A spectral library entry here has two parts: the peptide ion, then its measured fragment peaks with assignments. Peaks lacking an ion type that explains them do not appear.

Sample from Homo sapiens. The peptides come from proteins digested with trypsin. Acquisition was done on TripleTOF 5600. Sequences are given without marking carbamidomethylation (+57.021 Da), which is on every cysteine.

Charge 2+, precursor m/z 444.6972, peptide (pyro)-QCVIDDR
> 518.2593/100 "y4"
> 405.1738/91 "y3"
> 272.0700/76 "b2"
> 617.3242/67 "y5"
> 290.1458/59 "y2"
> 371.1409/46 "b3"
> 244.0748/28 "a2"
> 343.1428/22 "a3"
> 175.1191/18 "y1"
> 86.0969/10 "L/I immonium"
> 600.2978/4 "y5-17"
Confidence in the match: 0.99